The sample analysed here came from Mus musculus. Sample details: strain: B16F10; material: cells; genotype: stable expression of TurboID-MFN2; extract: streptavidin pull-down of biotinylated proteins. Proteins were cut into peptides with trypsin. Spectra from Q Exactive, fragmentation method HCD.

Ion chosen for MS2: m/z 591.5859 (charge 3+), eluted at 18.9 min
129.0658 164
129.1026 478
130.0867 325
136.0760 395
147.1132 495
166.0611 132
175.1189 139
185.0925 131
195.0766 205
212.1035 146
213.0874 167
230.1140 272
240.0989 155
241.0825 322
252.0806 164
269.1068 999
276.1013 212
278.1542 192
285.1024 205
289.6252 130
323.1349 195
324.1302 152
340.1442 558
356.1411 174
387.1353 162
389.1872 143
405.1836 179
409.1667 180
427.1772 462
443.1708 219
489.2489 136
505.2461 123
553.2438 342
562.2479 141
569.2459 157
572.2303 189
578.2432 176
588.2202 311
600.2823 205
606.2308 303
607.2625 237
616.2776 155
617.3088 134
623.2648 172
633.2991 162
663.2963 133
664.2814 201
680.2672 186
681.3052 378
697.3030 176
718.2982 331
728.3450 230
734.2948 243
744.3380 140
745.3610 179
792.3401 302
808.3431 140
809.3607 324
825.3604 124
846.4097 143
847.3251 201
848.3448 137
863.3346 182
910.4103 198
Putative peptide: M(ox)HASYQETQQM(ox)QMK (highly likely, 95%)
Molecular formula: C71H113N21O26S3 | Theoretical neutral mass: 1771.7328 Da | Source protein: Kinectin (Ktn1, Q61595) | Residues: 397-410
Identified fragments:
129.0658 164 n/a
129.1026 478 y(1)-H2O
130.0867 325 y(1)-NH3
136.0760 395 Y immonium
147.1132 495 y(1)
166.0611 132 n/a
175.1189 139 n/a
185.0925 131 n/a
195.0766 205 n/a
212.1035 146 n/a
213.0874 167 b(4)-H2O^2
230.1140 272 n/a
240.0989 155 n/a
241.0825 322 n/a
252.0806 164 n/a
269.1068 999 n/a
276.1013 212 n/a
278.1542 192 y(2)
285.1024 205 b(2)
289.6252 130 n/a
323.1349 195 n/a
324.1302 152 n/a
340.1442 558 n/a
356.1411 174 b(3)
387.1353 162 n/a
389.1872 143 y(3)-NH3
405.1836 179 y(6)^2
409.1667 180 n/a
427.1772 462 n/a
443.1708 219 b(4)
489.2489 136 y(4)-CH4SO
505.2461 123 n/a
553.2438 342 y(4)
562.2479 141 n/a
569.2459 157 n/a
572.2303 189 n/a
578.2432 176 n/a
588.2202 311 b(5)-H2O
600.2823 205 n/a
606.2308 303 b(5)
607.2625 237 n/a
616.2776 155 n/a
617.3088 134 y(5)-CH4SO
623.2648 172 n/a
633.2991 162 n/a
663.2963 133 n/a
664.2814 201 y(5)-NH3
680.2672 186 n/a
681.3052 378 y(5)
697.3030 176 n/a
718.2982 331 n/a
728.3450 230 n/a
734.2948 243 b(6)
744.3380 140 n/a
745.3610 179 y(6)-CH4SO
792.3401 302 y(6)-NH3
808.3431 140 n/a
809.3607 324 y(6)
825.3604 124 n/a
846.4097 143 y(7)-CH4SO
847.3251 201 n/a
848.3448 137 n/a
863.3346 182 b(7)
910.4103 198 y(7)